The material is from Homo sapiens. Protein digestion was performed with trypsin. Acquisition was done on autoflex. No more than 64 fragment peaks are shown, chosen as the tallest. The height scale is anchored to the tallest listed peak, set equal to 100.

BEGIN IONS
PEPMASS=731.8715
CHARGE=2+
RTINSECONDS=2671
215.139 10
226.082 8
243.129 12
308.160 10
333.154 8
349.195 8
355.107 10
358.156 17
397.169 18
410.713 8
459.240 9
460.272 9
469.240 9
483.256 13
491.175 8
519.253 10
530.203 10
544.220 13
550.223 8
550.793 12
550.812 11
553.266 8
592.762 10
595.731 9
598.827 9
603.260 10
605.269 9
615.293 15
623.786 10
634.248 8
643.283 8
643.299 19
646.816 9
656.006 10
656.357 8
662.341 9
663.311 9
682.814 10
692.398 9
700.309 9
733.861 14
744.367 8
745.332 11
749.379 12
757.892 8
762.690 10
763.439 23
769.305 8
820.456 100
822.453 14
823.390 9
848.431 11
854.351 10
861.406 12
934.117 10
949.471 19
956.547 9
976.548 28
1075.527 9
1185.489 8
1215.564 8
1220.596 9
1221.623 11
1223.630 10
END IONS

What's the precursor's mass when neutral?
Taking the proton mass 1.00728 off the m/z and then multiplying by 2 gives 1461.728 Da.

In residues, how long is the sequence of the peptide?
Its length is 14 residues.

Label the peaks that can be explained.
  215.139 a2
  243.129 b2
  358.156 b3
  460.272 y9 2+
  544.220 b5
  615.293 a6
  643.299 b6
  692.398 y6
  700.309 b7
  763.439 y7
  820.456 y8
  976.548 y10
  1220.596 y12

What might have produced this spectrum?
LEDEGVGATTVMLK
Reliability: 0.99

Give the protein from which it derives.
Hypoxia up-regulated protein 1 (HYOU1, Q9Y4L1), residues 782 to 795.

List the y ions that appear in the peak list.
y6, y7, y8, y9, y10 and y12.